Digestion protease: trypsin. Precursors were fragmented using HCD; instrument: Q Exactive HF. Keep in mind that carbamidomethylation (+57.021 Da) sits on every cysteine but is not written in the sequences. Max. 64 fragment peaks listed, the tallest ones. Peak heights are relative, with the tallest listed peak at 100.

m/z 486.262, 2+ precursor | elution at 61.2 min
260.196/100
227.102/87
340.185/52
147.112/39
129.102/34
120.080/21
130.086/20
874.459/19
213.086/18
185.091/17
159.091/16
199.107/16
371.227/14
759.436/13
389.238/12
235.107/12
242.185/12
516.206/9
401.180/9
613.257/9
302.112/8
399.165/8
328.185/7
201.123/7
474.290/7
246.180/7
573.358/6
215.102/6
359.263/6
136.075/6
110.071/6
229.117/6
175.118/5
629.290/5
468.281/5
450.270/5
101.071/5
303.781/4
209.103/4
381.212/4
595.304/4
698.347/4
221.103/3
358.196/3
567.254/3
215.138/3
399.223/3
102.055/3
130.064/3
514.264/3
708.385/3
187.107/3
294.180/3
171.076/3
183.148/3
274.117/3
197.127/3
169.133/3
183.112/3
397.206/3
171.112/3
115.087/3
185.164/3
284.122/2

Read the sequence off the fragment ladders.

The precursor ion at m/z 486.262 carries charge 2+, so its neutral mass is 970.509 Da.

y-ion series, C-terminus onward, starting at 19.018 (water plus a proton):
y1 147.112: +128.094 = K
y2 246.180: +99.068 = V
y3 359.263: +113.083 = L/I
y4 474.290: +115.027 = D
y5 573.358: +99.068 = V
y6 759.436: +186.078 = W
y7 874.459: +115.023 = D
Taking the last y ion from MH+ leaves 97.06 = P

b series from the N-terminal end, starting value H+ (1.007):
b2 213.086: +212.079 = maybe D + P; order not shown
b3 399.165: +186.079 = W
b5 613.257: +214.092 = maybe D + V; order not shown
Last b -> MH+ - H2O (whole peptide): 340.25 = an unread stretch

Matched to PDWVDLVK, 970.512 Da calc. The mass differences alone cannot distinguish L from I.

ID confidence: 99%
Peaks accounted for:
- y1-H2O, 129.10
- y1-NH3, 130.09
- y1, 147.11
- imm W, 159.09
- a2, 185.09
- b2, 213.09
- y2, 246.18
- internal VDL, 328.19
- y3, 359.26
- b3, 399.17
- internal DWV, 401.18
- y4, 474.29
- internal WVDL, 514.26
- internal DWVD, 516.21
- y5, 573.36
- b5, 613.26
- y6, 759.44
- y7, 874.46